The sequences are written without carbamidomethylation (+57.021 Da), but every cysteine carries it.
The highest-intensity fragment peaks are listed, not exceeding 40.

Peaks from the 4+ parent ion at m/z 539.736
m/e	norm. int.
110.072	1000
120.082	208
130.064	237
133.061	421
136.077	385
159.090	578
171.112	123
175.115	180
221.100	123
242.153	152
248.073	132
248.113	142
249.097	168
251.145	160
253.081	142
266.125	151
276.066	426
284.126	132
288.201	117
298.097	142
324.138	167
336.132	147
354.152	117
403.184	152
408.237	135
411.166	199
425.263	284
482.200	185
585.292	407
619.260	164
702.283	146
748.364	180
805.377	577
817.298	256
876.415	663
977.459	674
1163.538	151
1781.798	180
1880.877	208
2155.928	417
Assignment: N[Deamidated]CVSEHGAHWTAGYCHLR
Assignment confidence: 98%
Runners-up: n/a
Modified residues: deamidation on N1
Precursor neutral mass: 2154.915 Da
Order taken from the database: N1-C2, S4-H9
Annotation:
ion	m/z
imm H	110.072
imm Y	136.077
imm W	159.090
y1	175.115
a2	248.073
int HGA	266.125
b2	276.066
y2	288.201
int CH	298.097
y6 2+	403.184
y3-NH3	408.237
y3	425.263
y4	585.292
y5	748.364
y6	805.377
y7	876.415
y8	977.459
y9	1163.538
y15	1781.798
y16	1880.877
precursor	2155.928

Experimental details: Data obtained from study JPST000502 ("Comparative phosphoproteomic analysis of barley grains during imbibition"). The study asks how after-ripening, which reduces grain dormancy, changes phosphosignaling in barley embryos during water imbibition. Freshly harvested and after-ripened half-grains were imbibed for 0, 1, 3 and 10 h, and the phosphoproteomes of the dissected embryos were compared. Conditions of this sample: organism: Hordeum vulgare; strain: Golden Promise; material: embryo; extract: phosphopeptide enrichment (HAMMOC, titania). Digestion: trypsin. Measured on TripleTOF 5600.